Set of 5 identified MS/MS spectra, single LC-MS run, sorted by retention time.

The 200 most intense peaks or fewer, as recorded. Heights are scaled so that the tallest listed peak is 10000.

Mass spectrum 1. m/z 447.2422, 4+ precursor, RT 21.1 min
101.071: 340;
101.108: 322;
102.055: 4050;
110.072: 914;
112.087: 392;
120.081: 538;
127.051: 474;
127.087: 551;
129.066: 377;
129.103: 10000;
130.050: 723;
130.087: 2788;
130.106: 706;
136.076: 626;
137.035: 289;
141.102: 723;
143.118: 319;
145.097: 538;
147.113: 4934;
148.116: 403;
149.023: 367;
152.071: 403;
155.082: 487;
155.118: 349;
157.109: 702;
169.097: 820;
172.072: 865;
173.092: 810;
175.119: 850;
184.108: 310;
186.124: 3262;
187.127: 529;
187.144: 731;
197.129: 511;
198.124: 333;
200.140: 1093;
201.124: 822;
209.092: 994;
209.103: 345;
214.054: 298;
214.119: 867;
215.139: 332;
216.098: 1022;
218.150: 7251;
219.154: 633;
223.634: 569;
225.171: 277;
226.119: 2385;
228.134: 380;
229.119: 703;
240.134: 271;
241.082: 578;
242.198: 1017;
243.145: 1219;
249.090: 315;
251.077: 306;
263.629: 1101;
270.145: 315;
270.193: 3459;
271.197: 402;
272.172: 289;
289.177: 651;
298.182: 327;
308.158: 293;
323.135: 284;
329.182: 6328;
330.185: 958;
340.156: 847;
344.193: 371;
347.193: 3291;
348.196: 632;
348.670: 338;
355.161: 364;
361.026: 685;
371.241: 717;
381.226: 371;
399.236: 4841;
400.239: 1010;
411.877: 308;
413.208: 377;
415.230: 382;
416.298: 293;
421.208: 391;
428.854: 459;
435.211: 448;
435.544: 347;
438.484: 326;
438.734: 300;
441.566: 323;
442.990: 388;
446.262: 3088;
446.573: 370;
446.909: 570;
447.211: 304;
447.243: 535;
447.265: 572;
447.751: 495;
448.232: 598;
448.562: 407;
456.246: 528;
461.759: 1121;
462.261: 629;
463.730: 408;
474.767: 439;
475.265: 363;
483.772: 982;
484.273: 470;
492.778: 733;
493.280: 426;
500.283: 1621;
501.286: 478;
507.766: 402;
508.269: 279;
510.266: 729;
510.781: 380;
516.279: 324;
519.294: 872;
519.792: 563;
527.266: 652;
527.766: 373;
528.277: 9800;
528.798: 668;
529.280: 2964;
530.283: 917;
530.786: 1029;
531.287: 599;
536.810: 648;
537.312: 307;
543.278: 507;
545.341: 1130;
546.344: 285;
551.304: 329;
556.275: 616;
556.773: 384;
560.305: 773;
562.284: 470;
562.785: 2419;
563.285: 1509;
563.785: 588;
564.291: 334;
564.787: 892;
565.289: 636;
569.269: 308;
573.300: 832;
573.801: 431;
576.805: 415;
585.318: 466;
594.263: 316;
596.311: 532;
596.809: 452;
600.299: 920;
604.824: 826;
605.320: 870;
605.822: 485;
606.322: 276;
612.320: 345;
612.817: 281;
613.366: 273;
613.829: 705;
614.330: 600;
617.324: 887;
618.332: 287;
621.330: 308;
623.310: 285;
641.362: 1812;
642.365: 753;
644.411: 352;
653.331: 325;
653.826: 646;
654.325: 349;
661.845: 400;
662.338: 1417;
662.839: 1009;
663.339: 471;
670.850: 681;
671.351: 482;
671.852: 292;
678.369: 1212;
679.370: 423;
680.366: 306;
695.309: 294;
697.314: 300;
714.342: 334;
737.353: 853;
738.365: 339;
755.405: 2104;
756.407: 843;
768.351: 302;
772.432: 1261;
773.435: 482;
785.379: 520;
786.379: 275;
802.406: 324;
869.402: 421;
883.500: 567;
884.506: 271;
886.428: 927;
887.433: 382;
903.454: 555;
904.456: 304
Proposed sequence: RIEELNKTANGNVEAK - 99%
Annotation:
- 147.113: y1
- 218.150: y2
- 347.193: y3
- 223.634: y4(2+)
- 560.305: y5
- 617.324: y6
- 802.406: y8
- 903.454: y9
- 516.279: y10(2+)
- 573.300: y11(2+)
- 270.193: b2
- 399.236: b3
- 528.277: b4
- 641.362: b5
- 755.405: b6
- 883.500: b7
- 492.778: b8(2+)
- 585.318: b10(2+)
- 613.829: b11(2+)
- 670.850: b12(2+)
- 129.103: y1-H2O
- 130.087: y1-NH3
- 200.140: y2-H2O
- 201.124: y2-NH3
- 329.182: y3-H2O
- 543.278: y5-NH3
- 600.299: y6-NH3
- 714.342: y7-NH3
- 785.379: y8-NH3
- 886.428: y9-NH3
- 507.766: y10-NH3(2+)
- 564.787: y11-NH3(2+)
- 621.330: y12-NH3(2+)
- 127.087: b2-NH3(2+)
- 381.226: b3-H2O
- 510.266: b4-H2O
- 483.772: b8-H2O(2+)
- 519.294: b9-H2O(2+)
- 576.805: b10-NH3(2+)
- 604.824: b11-H2O(2+)
- 605.320: b11-NH3(2+)
- 661.845: b12-H2O(2+)
- 662.338: b12-NH3(2+)
- 242.198: a2
- 371.241: a3
- 500.283: a4
- 613.366: a5
- 442.990: p-NH3(4+)
- 447.243: p(4+)
- 145.097: internal TA-CO
- 155.082: internal TA-H2O
- 172.072: internal NG
- 173.092: internal TA
- 186.124: internal NV-CO
- 214.119: internal NV
- 228.134: internal LN
- 229.119: internal VE
- 243.145: internal NK
- 344.193: internal NKT
- 415.230: internal NKTA
- 101.108: K immonium
- 102.055: E immonium
- 112.087: R-NH3 immonium
- 130.106: y1-H2O+i
- 148.116: y1+i
- 187.127: internal NV-CO+i
- 219.154: y2+i
- 271.197: b2+i
- 330.185: y3-H2O+i
- 348.196: y3+i
- 400.239: b3+i
- 484.273: b8-H2O(2+)+i
- 493.280: b8(2+)+i
- 501.286: a4+i
- 508.269: y10-NH3(2+)+i
- 519.792: b9-H2O(2+)+i
- 529.280: b4+i
- 530.283: b4+2i
- 531.287: b4+3i
- 565.289: y11-NH3(2+)+i
- 573.801: y11(2+)+i
- 605.822: b11-NH3(2+)+i
- 606.322: b11-NH3(2+)+2i
- 614.330: b11(2+)+i
- 618.332: y6+i
- 642.365: b5+i
- 662.839: b12-NH3(2+)+i
- 663.339: b12-NH3(2+)+2i
- 671.351: b12(2+)+i
- 671.852: b12(2+)+2i
- 756.407: b6+i
- 786.379: y8-NH3+i
- 884.506: b7+i
- 887.433: y9-NH3+i
- 904.456: y9+i

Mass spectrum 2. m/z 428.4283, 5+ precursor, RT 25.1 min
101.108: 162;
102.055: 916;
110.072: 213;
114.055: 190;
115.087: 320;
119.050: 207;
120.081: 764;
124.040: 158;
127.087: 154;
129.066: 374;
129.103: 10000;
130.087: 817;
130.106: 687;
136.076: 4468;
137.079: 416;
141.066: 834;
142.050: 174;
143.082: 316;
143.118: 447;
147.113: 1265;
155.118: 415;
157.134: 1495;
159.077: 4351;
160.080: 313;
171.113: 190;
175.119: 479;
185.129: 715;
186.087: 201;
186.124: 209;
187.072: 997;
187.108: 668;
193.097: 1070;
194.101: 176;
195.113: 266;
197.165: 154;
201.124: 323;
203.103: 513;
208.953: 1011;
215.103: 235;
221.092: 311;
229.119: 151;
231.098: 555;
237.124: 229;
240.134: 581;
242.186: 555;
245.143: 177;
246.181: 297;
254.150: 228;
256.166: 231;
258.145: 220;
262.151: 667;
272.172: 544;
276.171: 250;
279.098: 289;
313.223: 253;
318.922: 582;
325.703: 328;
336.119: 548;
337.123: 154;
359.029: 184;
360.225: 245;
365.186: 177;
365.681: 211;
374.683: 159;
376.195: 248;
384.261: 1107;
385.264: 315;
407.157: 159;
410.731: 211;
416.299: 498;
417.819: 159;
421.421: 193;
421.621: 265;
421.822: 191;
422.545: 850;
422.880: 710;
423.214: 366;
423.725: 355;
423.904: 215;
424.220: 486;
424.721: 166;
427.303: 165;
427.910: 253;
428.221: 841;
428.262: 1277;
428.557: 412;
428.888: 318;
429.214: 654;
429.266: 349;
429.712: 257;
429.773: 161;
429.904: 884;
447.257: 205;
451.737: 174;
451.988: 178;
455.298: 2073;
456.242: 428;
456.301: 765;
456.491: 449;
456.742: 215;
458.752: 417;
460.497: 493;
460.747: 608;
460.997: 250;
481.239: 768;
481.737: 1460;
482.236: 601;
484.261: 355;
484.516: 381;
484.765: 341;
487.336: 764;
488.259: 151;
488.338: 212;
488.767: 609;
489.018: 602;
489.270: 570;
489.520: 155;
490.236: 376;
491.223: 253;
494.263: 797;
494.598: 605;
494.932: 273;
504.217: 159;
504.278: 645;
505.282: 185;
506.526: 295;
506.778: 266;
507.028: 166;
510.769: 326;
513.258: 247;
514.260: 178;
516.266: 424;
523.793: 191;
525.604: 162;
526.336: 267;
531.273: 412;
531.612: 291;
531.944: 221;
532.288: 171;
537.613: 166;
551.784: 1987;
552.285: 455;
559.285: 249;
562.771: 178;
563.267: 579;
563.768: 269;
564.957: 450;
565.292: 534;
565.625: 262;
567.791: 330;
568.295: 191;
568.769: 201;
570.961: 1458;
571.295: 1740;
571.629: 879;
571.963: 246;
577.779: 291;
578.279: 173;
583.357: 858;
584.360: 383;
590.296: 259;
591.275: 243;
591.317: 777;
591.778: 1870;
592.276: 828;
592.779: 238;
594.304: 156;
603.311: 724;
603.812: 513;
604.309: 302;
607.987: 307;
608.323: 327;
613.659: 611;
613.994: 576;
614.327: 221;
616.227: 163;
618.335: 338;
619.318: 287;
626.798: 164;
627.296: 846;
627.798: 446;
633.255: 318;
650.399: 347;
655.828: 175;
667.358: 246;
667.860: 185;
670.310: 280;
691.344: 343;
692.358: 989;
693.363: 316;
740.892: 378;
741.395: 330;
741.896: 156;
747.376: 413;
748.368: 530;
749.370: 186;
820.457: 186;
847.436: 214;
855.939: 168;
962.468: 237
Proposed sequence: DALKTEFKANAEKTSGSNVK - 99%
Annotation:
- 147.113: y1
- 246.181: y2
- 360.225: y3
- 447.257: y4
- 504.278: y5
- 692.358: y7
- 820.457: y8
- 410.731: y8(2+)
- 510.769: y10(2+)
- 567.791: y11(2+)
- 603.311: y12(2+)
- 667.358: y13(2+)
- 740.892: y14(2+)
- 494.263: y14(3+)
- 855.939: y16(2+)
- 570.961: y16(3+)
- 613.659: y17(3+)
- 187.072: b2
- 129.103: y1-H2O
- 130.087: y1-NH3
- 594.304: y12-H2O(2+)
- 159.077: a2
- 313.223: internal ALK
- 101.108: K immonium
- 102.055: E immonium
- 120.081: F immonium
- 130.106: y1-H2O+i
- 160.080: a2+i
- 494.598: y14(3+)+i
- 494.932: y14(3+)+2i
- 505.282: y5+i
- 568.295: y11(2+)+i
- 571.295: y16(3+)+i
- 571.629: y16(3+)+2i
- 571.963: y16(3+)+3i
- 603.812: y12(2+)+i
- 604.309: y12(2+)+2i
- 613.994: y17(3+)+i
- 614.327: y17(3+)+2i
- 667.860: y13(2+)+i
- 693.363: y7+i
- 741.395: y14(2+)+i
- 741.896: y14(2+)+2i

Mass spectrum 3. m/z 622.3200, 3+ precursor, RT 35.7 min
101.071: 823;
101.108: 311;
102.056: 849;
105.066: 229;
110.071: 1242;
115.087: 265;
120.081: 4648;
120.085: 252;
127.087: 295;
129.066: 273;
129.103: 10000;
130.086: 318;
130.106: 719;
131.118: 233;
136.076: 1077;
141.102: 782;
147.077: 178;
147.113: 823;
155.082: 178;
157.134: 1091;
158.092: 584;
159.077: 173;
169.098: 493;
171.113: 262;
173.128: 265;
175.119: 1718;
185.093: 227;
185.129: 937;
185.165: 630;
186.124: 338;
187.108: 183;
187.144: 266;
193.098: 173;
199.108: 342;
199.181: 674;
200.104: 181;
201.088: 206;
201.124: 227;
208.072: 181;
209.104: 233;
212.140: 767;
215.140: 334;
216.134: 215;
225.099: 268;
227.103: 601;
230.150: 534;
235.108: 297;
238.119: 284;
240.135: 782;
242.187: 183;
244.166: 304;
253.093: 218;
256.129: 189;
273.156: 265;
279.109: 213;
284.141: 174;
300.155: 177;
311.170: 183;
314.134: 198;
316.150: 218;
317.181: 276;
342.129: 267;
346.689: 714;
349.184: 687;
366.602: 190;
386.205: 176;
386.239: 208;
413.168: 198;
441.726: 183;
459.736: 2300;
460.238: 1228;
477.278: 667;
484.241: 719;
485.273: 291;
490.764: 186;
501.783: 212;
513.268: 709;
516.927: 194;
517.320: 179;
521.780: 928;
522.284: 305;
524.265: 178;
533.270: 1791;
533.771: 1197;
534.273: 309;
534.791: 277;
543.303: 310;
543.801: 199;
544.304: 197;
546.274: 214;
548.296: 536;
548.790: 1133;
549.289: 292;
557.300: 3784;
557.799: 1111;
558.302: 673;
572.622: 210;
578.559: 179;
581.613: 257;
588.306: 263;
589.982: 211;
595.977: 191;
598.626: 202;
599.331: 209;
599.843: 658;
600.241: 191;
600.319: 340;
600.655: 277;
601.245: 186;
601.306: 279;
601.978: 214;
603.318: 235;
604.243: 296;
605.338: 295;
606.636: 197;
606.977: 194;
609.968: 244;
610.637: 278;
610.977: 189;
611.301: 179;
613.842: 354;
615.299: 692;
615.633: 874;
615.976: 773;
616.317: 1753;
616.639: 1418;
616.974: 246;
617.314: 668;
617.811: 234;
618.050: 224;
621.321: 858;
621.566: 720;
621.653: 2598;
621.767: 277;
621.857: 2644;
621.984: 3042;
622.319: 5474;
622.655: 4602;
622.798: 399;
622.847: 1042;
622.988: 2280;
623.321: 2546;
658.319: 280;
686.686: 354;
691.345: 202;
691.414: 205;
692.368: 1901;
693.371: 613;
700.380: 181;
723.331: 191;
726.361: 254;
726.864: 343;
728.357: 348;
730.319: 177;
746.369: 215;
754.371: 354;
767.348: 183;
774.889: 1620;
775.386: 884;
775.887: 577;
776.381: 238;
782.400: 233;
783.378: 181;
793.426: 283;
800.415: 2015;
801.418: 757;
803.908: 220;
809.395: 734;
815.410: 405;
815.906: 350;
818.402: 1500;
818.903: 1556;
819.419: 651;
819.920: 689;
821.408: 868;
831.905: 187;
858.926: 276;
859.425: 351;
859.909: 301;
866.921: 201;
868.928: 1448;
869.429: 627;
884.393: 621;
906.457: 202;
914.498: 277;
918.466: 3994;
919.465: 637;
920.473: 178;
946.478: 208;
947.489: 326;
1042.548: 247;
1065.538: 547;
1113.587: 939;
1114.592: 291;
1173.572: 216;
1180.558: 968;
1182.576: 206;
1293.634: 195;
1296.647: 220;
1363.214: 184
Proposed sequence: KTSPASLDFPESQKSSR - 99%
Annotation:
- 175.119: y1
- 349.184: y3
- 477.278: y4
- 605.338: y5
- 692.368: y6
- 346.689: y6(2+)
- 821.408: y7
- 918.466: y8
- 459.736: y8(2+)
- 1065.538: y9
- 533.270: y9(2+)
- 1180.558: y10
- 1293.634: y11
- 726.361: y13(2+)
- 774.889: y14(2+)
- 516.927: y14(3+)
- 818.402: y15(2+)
- 868.928: y16(2+)
- 230.150: b2
- 317.181: b3
- 485.273: b5
- 800.415: b8
- 947.489: b9
- 1173.572: b11
- 158.092: y1-NH3
- 588.306: y5-NH3
- 524.265: y9-H2O(2+)
- 809.395: y15-H2O(2+)
- 212.140: b2-H2O
- 300.155: b3-NH3
- 199.108: b4-NH3(2+)
- 782.400: b8-H2O
- 101.108: a1
- 616.317: p-H2O(3+)
- 616.639: p-NH3(3+)
- 622.319: p(3+)
- 141.102: internal PA-CO
- 159.077: internal AS
- 169.098: internal PA
- 173.128: internal SL-CO
- 185.093: internal SP
- 201.124: internal SL
- 216.134: internal KS
- 227.103: internal PE
- 238.119: internal SPA-H2O
- 256.129: internal SPA
- 314.134: internal PES
- 316.150: internal SLD
- 484.241: internal PASLD
- 101.071: Q immonium
- 102.056: E immonium
- 120.081: F immonium
- 460.238: y8(2+)+i
- 533.771: y9(2+)+i
- 534.273: y9(2+)+2i
- 616.974: p-NH3(3+)+i
- 622.655: p(3+)+i
- 622.988: p(3+)+2i
- 623.321: p(3+)+3i
- 693.371: y6+i
- 726.864: y13(2+)+i
- 775.386: y14(2+)+i
- 775.887: y14(2+)+2i
- 801.418: b8+i
- 818.903: y15(2+)+i
- 869.429: y16(2+)+i
- 919.465: y8+i
- 920.473: y8+2i

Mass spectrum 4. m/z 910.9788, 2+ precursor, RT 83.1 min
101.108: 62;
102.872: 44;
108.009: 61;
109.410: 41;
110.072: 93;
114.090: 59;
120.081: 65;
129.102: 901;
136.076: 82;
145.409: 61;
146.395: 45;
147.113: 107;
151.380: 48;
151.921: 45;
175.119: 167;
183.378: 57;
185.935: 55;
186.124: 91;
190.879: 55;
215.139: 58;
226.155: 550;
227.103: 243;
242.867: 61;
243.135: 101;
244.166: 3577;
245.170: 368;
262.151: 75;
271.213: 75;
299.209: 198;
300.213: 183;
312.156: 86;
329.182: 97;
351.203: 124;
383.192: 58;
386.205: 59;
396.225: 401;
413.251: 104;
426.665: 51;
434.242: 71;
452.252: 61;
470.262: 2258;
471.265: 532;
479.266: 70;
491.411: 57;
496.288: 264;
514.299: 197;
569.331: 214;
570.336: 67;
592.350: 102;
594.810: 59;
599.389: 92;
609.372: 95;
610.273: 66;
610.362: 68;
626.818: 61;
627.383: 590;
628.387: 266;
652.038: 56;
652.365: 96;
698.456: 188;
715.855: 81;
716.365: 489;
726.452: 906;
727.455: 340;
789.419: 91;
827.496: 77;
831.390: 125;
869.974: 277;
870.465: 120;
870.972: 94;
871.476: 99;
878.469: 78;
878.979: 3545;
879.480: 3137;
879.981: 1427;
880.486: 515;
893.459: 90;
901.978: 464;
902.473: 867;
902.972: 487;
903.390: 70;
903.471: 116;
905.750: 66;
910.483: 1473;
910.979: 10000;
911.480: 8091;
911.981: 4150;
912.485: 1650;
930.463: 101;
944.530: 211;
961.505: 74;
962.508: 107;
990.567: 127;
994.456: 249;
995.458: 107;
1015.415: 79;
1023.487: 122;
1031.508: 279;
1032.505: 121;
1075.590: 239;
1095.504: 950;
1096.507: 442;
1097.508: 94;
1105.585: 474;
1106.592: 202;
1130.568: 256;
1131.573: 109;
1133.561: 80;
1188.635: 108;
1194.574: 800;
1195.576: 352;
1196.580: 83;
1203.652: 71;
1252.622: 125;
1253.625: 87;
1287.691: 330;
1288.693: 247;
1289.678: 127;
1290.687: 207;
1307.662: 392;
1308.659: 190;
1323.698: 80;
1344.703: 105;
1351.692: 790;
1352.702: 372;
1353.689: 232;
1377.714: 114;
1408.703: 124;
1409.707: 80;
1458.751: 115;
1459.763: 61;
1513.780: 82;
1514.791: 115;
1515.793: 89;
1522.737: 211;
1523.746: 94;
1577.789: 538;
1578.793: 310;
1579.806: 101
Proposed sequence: KGINTLVTYDM[+15.9949]VPEPK - 99%
Annotation:
- 147.113: y1
- 244.166: y2
- 470.262: y4
- 569.331: y5
- 716.365: y6
- 831.390: y7
- 994.456: y8
- 1095.504: y9
- 1194.574: y10
- 1307.662: y11
- 1408.703: y12
- 1522.737: y13
- 186.124: b2
- 299.209: b3
- 413.251: b4
- 514.299: b5
- 627.383: b6
- 726.452: b7
- 827.496: b8
- 990.567: b9
- 1105.585: b10
- 1252.622: b11
- 626.818: b11(2+)
- 1351.692: b12
- 1577.789: b14
- 129.102: y1-H2O
- 226.155: y2-H2O
- 452.252: y4-H2O
- 652.365: y6-CH4SO
- 930.463: y8-CH4SO
- 1031.508: y9-CH4SO
- 1130.568: y10-CH4SO
- 1344.703: y12-CH4SO
- 1458.751: y13-CH4SO
- 396.225: b4-NH3
- 496.288: b5-H2O
- 609.372: b6-H2O
- 610.362: b6-NH3
- 1188.635: b11-CH4SO
- 1287.691: b12-CH4SO
- 101.108: a1
- 271.213: a3
- 599.389: a6
- 698.456: a7
- 1323.698: a12
- 878.979: p-CH4SO(2+)
- 901.978: p-H2O(2+)
- 910.979: p(2+)
- 215.139: internal TL
- 227.103: internal PE
- 329.182: internal INT
- 386.205: internal GINT
- 136.076: Y immonium
- 245.170: y2+i
- 471.265: y4+i
- 570.336: y5+i
- 628.387: b6+i
- 727.455: b7+i
- 879.480: p-CH4SO(2+)+i
- 879.981: p-CH4SO(2+)+2i
- 880.486: p-CH4SO(2+)+3i
- 902.473: p-H2O(2+)+i
- 902.972: p-H2O(2+)+2i
- 903.471: p-H2O(2+)+3i
- 911.480: p(2+)+i
- 911.981: p(2+)+2i
- 912.485: p(2+)+3i
- 995.458: y8+i
- 1032.505: y9-CH4SO+i
- 1096.507: y9+i
- 1097.508: y9+2i
- 1106.592: b10+i
- 1131.573: y10-CH4SO+i
- 1195.576: y10+i
- 1196.580: y10+2i
- 1253.625: b11+i
- 1288.693: b12-CH4SO+i
- 1308.659: y11+i
- 1352.702: b12+i
- 1409.707: y12+i
- 1459.763: y13-CH4SO+i
- 1523.746: y13+i
- 1578.793: b14+i
- 1579.806: b14+2i

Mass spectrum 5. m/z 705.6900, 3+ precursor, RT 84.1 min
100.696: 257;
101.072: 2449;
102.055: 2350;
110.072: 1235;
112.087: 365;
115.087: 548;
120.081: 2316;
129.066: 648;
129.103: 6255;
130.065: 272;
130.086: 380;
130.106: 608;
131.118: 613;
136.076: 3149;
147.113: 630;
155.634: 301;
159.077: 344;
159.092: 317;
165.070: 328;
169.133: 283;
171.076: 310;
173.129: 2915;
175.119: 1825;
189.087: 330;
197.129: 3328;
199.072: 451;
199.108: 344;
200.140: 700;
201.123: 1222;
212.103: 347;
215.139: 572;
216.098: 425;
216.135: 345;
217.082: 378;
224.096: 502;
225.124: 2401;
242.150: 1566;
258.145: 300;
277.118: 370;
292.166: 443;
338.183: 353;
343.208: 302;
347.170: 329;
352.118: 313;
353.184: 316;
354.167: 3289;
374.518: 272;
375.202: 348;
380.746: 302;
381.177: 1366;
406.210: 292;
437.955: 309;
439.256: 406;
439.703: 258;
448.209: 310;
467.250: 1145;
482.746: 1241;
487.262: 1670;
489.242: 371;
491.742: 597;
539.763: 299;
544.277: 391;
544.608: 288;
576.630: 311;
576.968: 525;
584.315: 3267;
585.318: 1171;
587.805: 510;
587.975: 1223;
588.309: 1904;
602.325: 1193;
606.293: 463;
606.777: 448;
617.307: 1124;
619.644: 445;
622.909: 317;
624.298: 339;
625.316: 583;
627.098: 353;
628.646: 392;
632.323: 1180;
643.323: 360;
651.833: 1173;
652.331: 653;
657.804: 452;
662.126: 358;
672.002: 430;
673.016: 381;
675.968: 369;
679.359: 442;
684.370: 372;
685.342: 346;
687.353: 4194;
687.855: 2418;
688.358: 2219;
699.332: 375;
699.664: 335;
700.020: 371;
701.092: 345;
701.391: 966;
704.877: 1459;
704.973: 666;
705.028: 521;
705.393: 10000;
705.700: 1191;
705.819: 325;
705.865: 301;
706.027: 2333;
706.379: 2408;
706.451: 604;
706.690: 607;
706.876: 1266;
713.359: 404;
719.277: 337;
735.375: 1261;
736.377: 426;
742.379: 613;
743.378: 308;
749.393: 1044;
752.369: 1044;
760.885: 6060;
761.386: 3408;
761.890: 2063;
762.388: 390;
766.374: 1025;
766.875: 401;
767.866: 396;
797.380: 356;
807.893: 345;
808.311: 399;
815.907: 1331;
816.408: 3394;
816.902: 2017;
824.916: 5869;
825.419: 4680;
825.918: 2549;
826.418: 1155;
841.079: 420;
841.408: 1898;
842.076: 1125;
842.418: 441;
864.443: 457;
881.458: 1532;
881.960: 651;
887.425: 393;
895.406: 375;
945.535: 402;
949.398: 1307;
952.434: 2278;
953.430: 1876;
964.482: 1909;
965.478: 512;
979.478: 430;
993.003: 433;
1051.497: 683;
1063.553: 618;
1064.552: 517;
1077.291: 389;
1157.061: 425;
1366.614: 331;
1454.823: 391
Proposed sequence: [-17.0265]-QIEIQFAQGDRKTPNQMK - 90%
Annotation:
- 147.113: y1
- 406.210: y3
- 617.307: y5
- 587.805: y10(2+)
- 651.833: y11(2+)
- 687.353: y12(2+)
- 760.885: y13(2+)
- 824.916: y14(2+)
- 881.458: y15(2+)
- 587.975: y15(3+)
- 225.124: b2
- 354.167: b3
- 467.250: b4
- 742.379: b6
- 129.103: y1-H2O
- 130.086: y1-NH3
- 643.323: y11-NH3(2+)
- 752.369: y13-NH3(2+)
- 815.907: y14-H2O(2+)
- 816.408: y14-NH3(2+)
- 197.129: a2
- 439.256: a4
- 700.020: p-NH3(3+)
- 347.170: internal QFA
- 101.072: Q immonium
- 102.055: E immonium
- 112.087: R-NH3 immonium
- 120.081: F immonium
- 130.106: y1-H2O+i
- 588.309: y15(3+)+i
- 652.331: y11(2+)+i
- 687.855: y12(2+)+i
- 688.358: y12(2+)+2i
- 743.378: b6+i
- 761.386: y13(2+)+i
- 761.890: y13(2+)+2i
- 762.388: y13(2+)+3i
- 816.902: y14-NH3(2+)+i
- 825.419: y14(2+)+i
- 825.918: y14(2+)+2i
- 826.418: y14(2+)+3i
- 881.960: y15(2+)+i

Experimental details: The analysed material came from Homo sapiens. Experimental condition: strain: K562; material: nuclear fraction; extract: total protein; method: nanoLC-MS/MS Q Exactive Plus, data-dependent. Cleaved with trypsin. Fragmentation type: HCD.